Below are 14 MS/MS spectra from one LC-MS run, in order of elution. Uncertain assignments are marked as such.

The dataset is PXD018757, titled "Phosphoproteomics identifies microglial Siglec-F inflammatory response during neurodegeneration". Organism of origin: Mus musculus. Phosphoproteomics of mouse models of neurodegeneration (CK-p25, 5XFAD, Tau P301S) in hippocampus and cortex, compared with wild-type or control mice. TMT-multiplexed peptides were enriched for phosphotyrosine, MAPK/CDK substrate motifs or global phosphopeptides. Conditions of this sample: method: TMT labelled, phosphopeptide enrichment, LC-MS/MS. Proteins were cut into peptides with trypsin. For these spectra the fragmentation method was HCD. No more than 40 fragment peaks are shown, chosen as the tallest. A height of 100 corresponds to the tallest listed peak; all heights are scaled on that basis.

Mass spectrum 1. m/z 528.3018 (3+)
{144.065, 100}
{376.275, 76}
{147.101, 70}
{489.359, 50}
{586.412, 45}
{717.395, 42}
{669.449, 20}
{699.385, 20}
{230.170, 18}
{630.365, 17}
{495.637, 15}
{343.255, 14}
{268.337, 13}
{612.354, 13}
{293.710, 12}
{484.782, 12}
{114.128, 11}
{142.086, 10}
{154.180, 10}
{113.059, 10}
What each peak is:
376.275 → y1
489.359 → y2
586.412 → y3
293.710 → y3(2+)
343.255 → b1
630.365 → b4
717.395 → b5
669.449 → y4-H3PO4
612.354 → b4-H2O
699.385 → b5-H2O
495.637 → parent-H3PO4(3+)
230.170 → cleaved tag
Suggested sequence: [+229.1629]-IEASSVT[+79.9663]PIK[+229.1629] (0.98)
Chemical formula: C62[13C]8H122N13[15N]2O23P
Protein match: Rab effector MyRIP (Myrip, Q8K3I4)
Order not shown by the fragments: E2-S4, V6-T7

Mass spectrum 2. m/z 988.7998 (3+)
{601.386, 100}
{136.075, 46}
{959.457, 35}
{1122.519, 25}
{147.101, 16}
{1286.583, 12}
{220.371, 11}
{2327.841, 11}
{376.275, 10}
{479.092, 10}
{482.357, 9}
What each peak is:
376.275 → y1
601.386 → y3
959.457 → b6
1122.519 → b7
136.075 → Imm-Y
Suggested sequence: [+229.1629]-TQDQQEYYVTT[+79.9663]PGAEVEDPQK[+229.1629] (0.35); [+229.1629]-TQDQQEYY[+79.9663]VTTPGAEVEDPQK[+229.1629] (0.20); [+229.1629]-TQDQQEYYVT[+79.9663]TPGAEVEDPQK[+229.1629] (0.05); something else (0.40)
These differ only in where the modification sits.

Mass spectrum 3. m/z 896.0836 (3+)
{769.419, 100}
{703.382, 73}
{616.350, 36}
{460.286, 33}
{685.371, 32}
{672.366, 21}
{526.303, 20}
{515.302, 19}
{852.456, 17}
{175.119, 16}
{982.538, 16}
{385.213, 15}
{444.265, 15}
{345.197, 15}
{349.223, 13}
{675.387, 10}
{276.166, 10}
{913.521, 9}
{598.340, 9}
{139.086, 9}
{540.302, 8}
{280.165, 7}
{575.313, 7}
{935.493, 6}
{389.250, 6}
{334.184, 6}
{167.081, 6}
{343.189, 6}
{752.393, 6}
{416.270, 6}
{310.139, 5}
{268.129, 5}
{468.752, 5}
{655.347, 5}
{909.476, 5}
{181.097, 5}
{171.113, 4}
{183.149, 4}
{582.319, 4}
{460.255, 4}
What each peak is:
175.119 → y1
276.166 → y2
389.250 → y3
460.286 → y4
575.313 → y5
672.366 → y6
769.419 → y7
385.213 → y7(2+)
345.197 → b1
444.265 → b2
515.302 → b3
616.350 → b4
703.382 → b5
913.521 → b7
655.347 → y6-NH3
752.393 → y7-NH3
852.456 → y8-H3PO4
598.340 → b4-H2O
685.371 → b5-H2O
982.538 → b8-H3PO4
416.270 → a2
675.387 → a5
171.113 → internal VA
310.139 → internal PPD
Suggested sequence: [+229.1629]-DVATSPIS[+79.9663]PTENNTT[+79.9663]PPDALTR (0.90)
Chemical formula: C104[13C]4H179N28[15N]O46P2
Protein match: Serine/threonine-protein kinase PAK 1 (Pak1, O88643)
Order not shown by the fragments: P6-I7, S8-T15

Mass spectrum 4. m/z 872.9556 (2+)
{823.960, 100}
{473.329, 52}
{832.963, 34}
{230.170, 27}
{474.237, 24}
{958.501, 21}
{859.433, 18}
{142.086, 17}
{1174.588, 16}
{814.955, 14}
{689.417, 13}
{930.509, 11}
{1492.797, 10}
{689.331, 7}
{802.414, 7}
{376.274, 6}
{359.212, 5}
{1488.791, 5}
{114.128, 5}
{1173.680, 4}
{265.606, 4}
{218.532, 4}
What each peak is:
376.274 → y1
473.329 → y2
359.212 → b1
474.237 → b2
689.331 → b5
802.414 → b6
859.433 → b7
958.501 → b8
689.417 → y4-H3PO4
1173.680 → y10-H3PO4
1174.588 → b10-H3PO4
930.509 → a8
823.960 → parent-H3PO4(2+)
230.170 → cleaved tag
Suggested sequence: [+229.1629]-EDGGTLGVFS[+79.9663]PK[+229.1629] (0.90)
Chemical formula: C69[13C]8H124N15[15N]2O26P
Order not shown by the fragments: G3-T5, F9-S10

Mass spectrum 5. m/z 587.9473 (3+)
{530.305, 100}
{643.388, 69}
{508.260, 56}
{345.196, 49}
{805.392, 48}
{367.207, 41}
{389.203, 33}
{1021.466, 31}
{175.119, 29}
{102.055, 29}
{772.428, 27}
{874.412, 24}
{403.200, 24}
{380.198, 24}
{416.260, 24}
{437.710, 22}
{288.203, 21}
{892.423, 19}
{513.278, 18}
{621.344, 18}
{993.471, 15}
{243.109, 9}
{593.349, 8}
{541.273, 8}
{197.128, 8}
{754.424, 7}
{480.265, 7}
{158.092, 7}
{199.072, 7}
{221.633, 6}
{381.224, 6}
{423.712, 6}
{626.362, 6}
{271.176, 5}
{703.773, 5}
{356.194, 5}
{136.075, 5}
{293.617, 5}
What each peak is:
175.119 → y1
288.203 → y2
416.260 → y3
530.305 → y4
643.388 → y5
772.428 → y6
345.196 → b1
508.260 → b2
621.344 → b3
158.092 → y1-NH3
271.176 → y2-NH3
513.278 → y4-NH3
626.362 → y5-NH3
754.424 → y6-H2O
805.392 → b5-H3PO4
892.423 → b6-H3PO4
1021.466 → b7-H3PO4
480.265 → a2
593.349 → a3
243.109 → internal NQ
356.194 → internal LNQ
102.055 → Imm-E
136.075 → Imm-Y
Suggested sequence: [+229.1629]-DYLS[+79.9663]DSELNQLR (0.95); [+229.1629]-DYLSDS[+79.9663]ELNQLR (0.05)
These differ only in where the modification sits.
Chemical formula: C69[13C]4H118N18[15N]O29P
Protein match: Protein bassoon (Bsn, O88737)
Order not shown by the fragments: S4-S6

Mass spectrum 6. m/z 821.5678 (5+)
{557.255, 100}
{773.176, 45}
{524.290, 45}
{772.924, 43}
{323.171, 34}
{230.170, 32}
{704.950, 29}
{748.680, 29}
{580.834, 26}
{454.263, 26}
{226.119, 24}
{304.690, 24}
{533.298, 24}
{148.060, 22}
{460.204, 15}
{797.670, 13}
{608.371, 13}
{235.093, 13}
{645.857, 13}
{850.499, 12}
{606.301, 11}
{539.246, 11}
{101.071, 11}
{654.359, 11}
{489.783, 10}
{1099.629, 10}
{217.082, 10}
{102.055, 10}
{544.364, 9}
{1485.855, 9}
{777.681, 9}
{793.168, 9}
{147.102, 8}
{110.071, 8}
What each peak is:
148.060 → y1
235.093 → y2
460.204 → y4
557.255 → y5
608.371 → b3
304.690 → b3(2+)
850.499 → b5
454.263 → b6(2+)
489.783 → b7(2+)
533.298 → b8(2+)
654.359 → b10(2+)
217.082 → y2-H2O
539.246 → y5-H2O
524.290 → b8-H2O(2+)
580.834 → b9-H2O(2+)
226.119 → internal QP
323.171 → internal QPP
101.071 → Imm-Q
102.055 → Imm-E
110.071 → Imm-H
230.170 → cleaved tag
Suggested sequence: [+229.1629]-QLHIEGASLELSDDDTES[+79.9663]K[+229.1629]TS[+79.9663]DVNDTQPPQSE (0.05); [+229.1629]-QLHIEGASLELS[+79.9663]DDDTESK[+229.1629]TS[+79.9663]DVNDTQPPQSE (0.05); [+229.1629]-QLHIEGASLELS[+79.9663]DDDTES[+79.9663]K[+229.1629]TSDVNDTQPPQSE (0.05); [+229.1629]-QLHIEGASLELSDDDTESK[+229.1629]TS[+79.9663]DVNDT[+79.9663]QPPQSE (0.05); something else (0.80)
These differ only in where the modification sits.

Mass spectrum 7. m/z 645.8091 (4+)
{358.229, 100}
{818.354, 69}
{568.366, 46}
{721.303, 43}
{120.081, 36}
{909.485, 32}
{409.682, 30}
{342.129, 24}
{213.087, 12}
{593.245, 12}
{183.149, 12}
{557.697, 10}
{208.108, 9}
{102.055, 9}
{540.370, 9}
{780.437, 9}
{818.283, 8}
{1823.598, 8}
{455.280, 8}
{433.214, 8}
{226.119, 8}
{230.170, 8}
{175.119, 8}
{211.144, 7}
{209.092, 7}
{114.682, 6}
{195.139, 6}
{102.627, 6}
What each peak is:
175.119 → y1
433.214 → y4
593.245 → y5
721.303 → y7
818.354 → y8
409.682 → y8(2+)
358.229 → b1
455.280 → b2
568.366 → b3
780.437 → b5
909.485 → b6
208.108 → y4-H2O(2+)
540.370 → a3
183.149 → internal PL-CO
211.144 → internal PL
213.087 → internal PD
226.119 → internal PGA
342.129 → internal PDE
102.055 → Imm-E
120.081 → Imm-F
230.170 → cleaved tag
Suggested sequence: [+229.1629]-QPLPDEFLSS[+79.9663]PLEPGAC[+57.0215]NGSR (0.80); [+229.1629]-QPLPDEFLS[+79.9663]SPLEPGAC[+57.0215]NGSR (0.20)
These differ only in where the modification sits.
Protein match: Ubiquitin carboxyl-terminal hydrolase 4 (Usp4, P35123)

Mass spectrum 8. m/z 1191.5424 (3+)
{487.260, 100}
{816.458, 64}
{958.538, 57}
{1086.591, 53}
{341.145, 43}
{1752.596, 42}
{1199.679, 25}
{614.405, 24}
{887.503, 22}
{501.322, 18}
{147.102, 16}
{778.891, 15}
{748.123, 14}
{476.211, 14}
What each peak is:
487.260 → y5
501.322 → b3
614.405 → b4
816.458 → b6
887.503 → b7
958.538 → b8
1086.591 → b9
1199.679 → b10
341.145 → internal PQD
Suggested sequence: [+229.1629]-TVAISDAAQLPQDYC[+57.0215]TT[+79.9663]PGGTLFSTT[+79.9663]PGGTR (0.20); [+229.1629]-TVAISDAAQLPQDYC[+57.0215]TTPGGTLFS[+79.9663]TT[+79.9663]PGGTR (0.10); [+229.1629]-TVAISDAAQLPQDYC[+57.0215]TT[+79.9663]PGGTLFS[+79.9663]TTPGGTR (0.05); [+229.1629]-TVAISDAAQLPQDYC[+57.0215]TTPGGT[+79.9663]LFSTT[+79.9663]PGGTR (0.05); something else (0.60)
These differ only in where the modification sits.

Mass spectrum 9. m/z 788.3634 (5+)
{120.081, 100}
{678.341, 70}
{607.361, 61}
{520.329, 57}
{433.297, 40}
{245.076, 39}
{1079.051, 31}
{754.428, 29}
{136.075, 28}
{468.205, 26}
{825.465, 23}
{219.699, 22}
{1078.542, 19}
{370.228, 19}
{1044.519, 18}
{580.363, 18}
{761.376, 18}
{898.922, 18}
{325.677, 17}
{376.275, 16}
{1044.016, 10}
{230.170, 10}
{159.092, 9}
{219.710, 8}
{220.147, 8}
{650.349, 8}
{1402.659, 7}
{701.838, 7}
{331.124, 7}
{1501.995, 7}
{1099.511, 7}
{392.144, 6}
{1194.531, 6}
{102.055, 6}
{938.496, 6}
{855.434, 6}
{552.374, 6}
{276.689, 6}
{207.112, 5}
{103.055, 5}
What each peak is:
376.275 → y1
433.297 → y2
520.329 → y3
607.361 → y4
754.428 → y5
825.465 → y6
468.205 → b2
678.341 → b4
1194.531 → b9
1078.542 → y16-H3PO4(2+)
370.228 → b2-H3PO4
580.363 → b4-H3PO4
761.376 → b5-H2O
650.349 → a4
245.076 → internal ED
331.124 → internal TND
392.144 → internal DEF
102.055 → Imm-E
120.081 → Imm-F
136.075 → Imm-Y
230.170 → cleaved tag
1079.051 → y16-H3PO4(2+) M+1
Suggested sequence: [+229.1629]-AS[+79.9663]PITNDGEDEFVPS[+79.9663]DGLDK[+229.1629]DEYAFSSGK[+229.1629] (0.75); [+229.1629]-AS[+79.9663]PITNDGEDEFVPSDGLDK[+229.1629]DEY[+79.9663]AFSSGK[+229.1629] (0.10); something else (0.15)
These differ only in where the modification sits.
Protein match: DNA topoisomerase 2-beta (Top2b, Q64511)

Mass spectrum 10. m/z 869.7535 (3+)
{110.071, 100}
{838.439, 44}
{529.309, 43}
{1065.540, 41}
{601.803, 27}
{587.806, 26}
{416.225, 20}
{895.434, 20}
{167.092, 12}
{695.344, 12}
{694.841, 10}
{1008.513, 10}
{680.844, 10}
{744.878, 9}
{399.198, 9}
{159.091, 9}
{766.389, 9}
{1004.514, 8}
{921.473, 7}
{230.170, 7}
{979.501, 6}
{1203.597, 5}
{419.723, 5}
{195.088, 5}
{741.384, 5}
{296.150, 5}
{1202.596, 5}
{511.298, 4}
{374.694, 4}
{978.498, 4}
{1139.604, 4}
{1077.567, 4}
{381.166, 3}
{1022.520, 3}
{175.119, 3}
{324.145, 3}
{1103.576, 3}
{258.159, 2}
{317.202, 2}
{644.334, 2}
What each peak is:
175.119 → y1
416.225 → y4
529.309 → y5
644.334 → y6
741.384 → y7
838.439 → y8
419.723 → y8(2+)
317.202 → b1
766.389 → b6
895.434 → b7
1008.513 → b8
1065.540 → b9
1202.596 → b10
601.803 → b10(2+)
694.841 → b11(2+)
399.198 → y4-NH3
511.298 → y5-H2O
921.473 → y9-H3PO4
1022.520 → y10-H3PO4
167.092 → internal GH-CO
195.088 → internal GH
296.150 → internal HW-CO
324.145 → internal HW
381.166 → internal GHW
110.071 → Imm-H
159.091 → Imm-W
230.170 → cleaved tag
695.344 → b11(2+) M+1
1203.597 → b10 M+1
Suggested sequence: [+229.1629]-SFGSGTELGHWVTT[+79.9663]PPDIPGSR (0.95)
Chemical formula: C110[13C]4H173N29[15N]O38P
Protein match: Mitochondrial outer membrane protein SLC25A46 (Slc25a46, Q9CQS4)
Order not shown by the fragments: F2-T6, V12-T14, P19-S21

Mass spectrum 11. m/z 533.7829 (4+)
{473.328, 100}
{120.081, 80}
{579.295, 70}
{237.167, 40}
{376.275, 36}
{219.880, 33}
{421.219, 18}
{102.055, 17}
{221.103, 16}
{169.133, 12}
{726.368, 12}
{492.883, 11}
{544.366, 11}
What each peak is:
376.275 → y1
473.328 → y2
237.167 → y2(2+)
544.366 → y3
579.295 → b3
726.368 → b4
102.055 → Imm-E
120.081 → Imm-F
Suggested sequence: [+229.1629]-SFDFEGSLS[+79.9663]PVIAPK[+229.1629] (0.65); [+229.1629]-SFDFEGS[+79.9663]LSPVIAPK[+229.1629] (0.25)
These differ only in where the modification sits.
Protein match: Anaphase-promoting complex subunit 1 (Anapc1, P53995)

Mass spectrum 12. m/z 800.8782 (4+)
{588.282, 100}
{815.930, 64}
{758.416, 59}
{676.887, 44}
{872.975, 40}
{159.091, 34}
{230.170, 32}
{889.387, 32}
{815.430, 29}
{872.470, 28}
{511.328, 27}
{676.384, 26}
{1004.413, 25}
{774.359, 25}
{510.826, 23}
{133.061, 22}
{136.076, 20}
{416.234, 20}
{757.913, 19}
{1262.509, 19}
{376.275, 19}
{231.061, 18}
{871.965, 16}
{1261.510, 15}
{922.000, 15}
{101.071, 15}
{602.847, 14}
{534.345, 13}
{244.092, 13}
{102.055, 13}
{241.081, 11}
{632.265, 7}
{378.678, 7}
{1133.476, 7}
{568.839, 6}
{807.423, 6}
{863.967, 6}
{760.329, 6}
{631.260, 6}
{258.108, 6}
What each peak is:
376.275 → y1
534.345 → y3
510.826 → y5(2+)
416.234 → b2
588.282 → b4
774.359 → b5
889.387 → b6
1004.413 → b7
1261.510 → b9
602.847 → y7-H3PO4(2+)
676.384 → y8-H3PO4(2+)
757.913 → y9-H3PO4(2+)
815.430 → y10-H3PO4(2+)
871.965 → y11-H3PO4(2+)
231.061 → internal DD
244.092 → internal DQ
258.108 → internal QE
101.071 → Imm-Q
102.055 → Imm-E
136.076 → Imm-Y
159.091 → Imm-W
230.170 → cleaved tag
511.328 → y5(2+) M+1
872.470 → y11-H3PO4(2+) M+1
872.975 → y11-H3PO4(2+) M+2
1262.509 → b9 M+1
Suggested sequence: [+229.1629]-ADGDWDDQEVLDYFS[+79.9663]DK[+229.1629]ESAK[+229.1629] (0.99)
Chemical formula: C129[13C]12H210N28[15N]3O51P
Protein match: Bcl-2-associated transcription factor 1 (Bclaf1, Q8K019)
Order not shown by the fragments: A1-D2, G3-D4, Q8-E9, V10-D16, K17-E18, S19-A20

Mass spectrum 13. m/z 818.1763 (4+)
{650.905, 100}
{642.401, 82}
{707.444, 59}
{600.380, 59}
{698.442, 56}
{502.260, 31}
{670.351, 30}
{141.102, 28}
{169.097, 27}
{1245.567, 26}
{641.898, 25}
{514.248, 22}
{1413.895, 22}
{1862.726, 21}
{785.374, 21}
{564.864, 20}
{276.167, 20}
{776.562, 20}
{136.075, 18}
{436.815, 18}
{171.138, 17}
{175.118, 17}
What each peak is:
175.118 → y1
276.167 → y2
502.260 → y4
564.864 → b6(2+)
600.380 → b7(2+)
650.905 → b8(2+)
1413.895 → b9
707.444 → b9(2+)
670.351 → y6-H3PO4
785.374 → y7-H3PO4
1245.567 → y11-H3PO4
641.898 → b8-H2O(2+)
642.401 → b8-NH3(2+)
698.442 → b9-H2O(2+)
141.102 → internal PA-CO
169.097 → internal PA
514.248 → internal PSTLD
136.075 → Imm-Y
Suggested sequence: [+229.1629]-YK[+229.1629]PAPLATLPSTLDPAEYDVS[+79.9663]PETR (0.90)
Chemical formula: C139[13C]8H232N31[15N]2O48P
Protein match: NADH dehydrogenase [ubiquinone] 1 beta subcomplex subunit 4 (Ndufb4, Q9CQC7)
Order not shown by the fragments: Y1-L6, P10-S21, P22-E23

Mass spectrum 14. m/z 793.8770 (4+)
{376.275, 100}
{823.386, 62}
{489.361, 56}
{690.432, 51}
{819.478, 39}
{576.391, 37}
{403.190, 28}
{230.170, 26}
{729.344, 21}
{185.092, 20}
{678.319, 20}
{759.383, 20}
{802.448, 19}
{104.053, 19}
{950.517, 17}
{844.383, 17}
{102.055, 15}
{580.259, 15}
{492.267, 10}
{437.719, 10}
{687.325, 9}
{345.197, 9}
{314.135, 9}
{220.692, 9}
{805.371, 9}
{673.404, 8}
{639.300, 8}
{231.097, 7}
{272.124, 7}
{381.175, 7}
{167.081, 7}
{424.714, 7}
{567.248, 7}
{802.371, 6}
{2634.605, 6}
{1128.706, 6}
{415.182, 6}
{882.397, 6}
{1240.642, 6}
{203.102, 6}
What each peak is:
376.275 → y1
489.361 → y2
576.391 → y3
690.432 → y4
819.478 → y5
950.517 → y6
345.197 → b1
492.267 → b2
639.300 → b3
673.404 → y4-NH3
802.448 → y5-NH3
823.386 → b5-H3PO4
185.092 → internal TT-H2O
203.102 → internal TT
231.097 → internal TE
102.055 → Imm-E
104.053 → Imm-M
230.170 → cleaved tag
Suggested sequence: [+229.1629]-DFM[+15.9949]TT[+79.9663]PPC[+57.0215]ITTETISTTMENSLK[+229.1629] (0.55); [+229.1629]-DFM[+15.9949]T[+79.9663]TPPC[+57.0215]ITTETISTTMENSLK[+229.1629] (0.30); something else (0.15)
These differ only in where the modification sits.
Protein match: Band 4.1-like protein 1 (Epb41l1, Q9Z2H5)